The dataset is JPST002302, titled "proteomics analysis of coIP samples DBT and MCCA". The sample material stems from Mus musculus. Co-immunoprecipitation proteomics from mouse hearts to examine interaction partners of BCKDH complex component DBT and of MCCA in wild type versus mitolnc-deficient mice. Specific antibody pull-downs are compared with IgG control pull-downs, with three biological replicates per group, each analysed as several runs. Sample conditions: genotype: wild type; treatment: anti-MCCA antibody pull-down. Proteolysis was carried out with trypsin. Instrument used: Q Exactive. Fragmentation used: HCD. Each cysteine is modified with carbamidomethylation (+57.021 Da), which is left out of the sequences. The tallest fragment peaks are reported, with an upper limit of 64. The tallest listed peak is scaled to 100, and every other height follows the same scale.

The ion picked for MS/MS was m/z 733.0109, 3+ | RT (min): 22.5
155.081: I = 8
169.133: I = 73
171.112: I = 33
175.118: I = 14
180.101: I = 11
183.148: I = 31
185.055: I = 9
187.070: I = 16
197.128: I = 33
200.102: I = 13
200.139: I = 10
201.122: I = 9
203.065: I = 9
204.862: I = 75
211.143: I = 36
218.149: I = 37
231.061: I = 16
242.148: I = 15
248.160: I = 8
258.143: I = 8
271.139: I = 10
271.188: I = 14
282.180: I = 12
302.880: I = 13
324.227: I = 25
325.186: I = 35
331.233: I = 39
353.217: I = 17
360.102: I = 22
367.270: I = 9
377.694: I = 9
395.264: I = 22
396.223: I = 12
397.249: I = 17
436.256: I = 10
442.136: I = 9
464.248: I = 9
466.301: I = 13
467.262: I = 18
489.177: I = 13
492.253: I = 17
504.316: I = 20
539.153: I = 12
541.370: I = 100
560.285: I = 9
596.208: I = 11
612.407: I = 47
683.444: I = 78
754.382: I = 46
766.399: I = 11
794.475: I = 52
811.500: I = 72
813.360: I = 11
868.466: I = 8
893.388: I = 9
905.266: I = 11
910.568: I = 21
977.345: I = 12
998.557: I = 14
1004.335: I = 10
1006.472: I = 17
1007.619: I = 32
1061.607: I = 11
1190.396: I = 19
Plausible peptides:
1. VAAENM(ox)YGVGEPVQAAPIIAK + an iron(III) ion in place of three protons (+52.911 Da) (site open), good
Species: Mus musculus | Measured neutral mass: 2196.011 Da
Matched peaks: 169.133 int PV-CO; 171.112 b2; 183.148 int PI-CO; 187.070 int GE; 197.128 int PV; 200.102 int QA; 200.139 y2-H2O; 201.122 y2-NH3; 211.143 int PI; 218.149 y2; 242.148 b3; 271.139 int QAA; 271.188 y5++; 282.180 int API; 324.227 int PII; 325.186 int PVQ; 331.233 y3; 353.217 int AAPI; 395.264 int APII; 396.223 int PVQA; 467.262 int PVQAA; 504.316 y10++; 541.370 y5; 612.407 y6; 683.444 y7; 794.475 y8-NH3; 811.500 y8; 905.266 b8; 910.568 y9; 1004.335 b9; 1007.619 y10; 1190.396 b11